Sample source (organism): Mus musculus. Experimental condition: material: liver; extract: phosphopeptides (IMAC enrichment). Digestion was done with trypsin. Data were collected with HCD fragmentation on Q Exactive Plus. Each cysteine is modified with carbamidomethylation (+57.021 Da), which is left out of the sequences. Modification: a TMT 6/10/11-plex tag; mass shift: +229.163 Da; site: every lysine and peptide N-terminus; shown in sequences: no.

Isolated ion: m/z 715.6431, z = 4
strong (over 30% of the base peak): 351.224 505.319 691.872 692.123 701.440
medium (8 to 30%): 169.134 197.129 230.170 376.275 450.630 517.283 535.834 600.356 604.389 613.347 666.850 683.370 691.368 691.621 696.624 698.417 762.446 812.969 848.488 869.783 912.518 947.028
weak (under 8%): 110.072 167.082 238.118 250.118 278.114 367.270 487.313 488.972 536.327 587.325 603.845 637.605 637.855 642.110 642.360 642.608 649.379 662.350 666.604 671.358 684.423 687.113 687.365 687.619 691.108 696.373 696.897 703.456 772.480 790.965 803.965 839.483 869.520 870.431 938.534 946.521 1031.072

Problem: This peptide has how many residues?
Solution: The peptide is 20 residues long.

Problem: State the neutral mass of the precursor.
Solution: Take the m/z, subtract 1.00728, multiply what remains by 4, and you get 2858.543 Da.

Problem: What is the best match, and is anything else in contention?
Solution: ASEPVKEPVQTAQS(+79.97)PAPVEK
How sure: near certain, 98%

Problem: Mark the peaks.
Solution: internal-PV-28 169.134; internal-PV 197.129; tag ion 230.170; y4^2+ 351.224; y1 376.275; y2-18 487.313; y2 505.319; b3 517.283; b6^2+ 535.834; b7^2+ 600.356; y3 604.389; b9^2+ 698.417; y4 701.440; b10^2+ 762.446; y5 772.480; b11-18^2+ 803.965; b11^2+ 812.969; b12-18^2+ 839.483; b12^2+ 848.488; b13^2+ 912.518; b14-98^2+ 947.028; b16-98^2+ 1031.072

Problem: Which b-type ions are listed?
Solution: b3, b6, b7, b9, b10, b11, b12 and b13.

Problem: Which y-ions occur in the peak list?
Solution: y1, y2, y3, y4 and y5.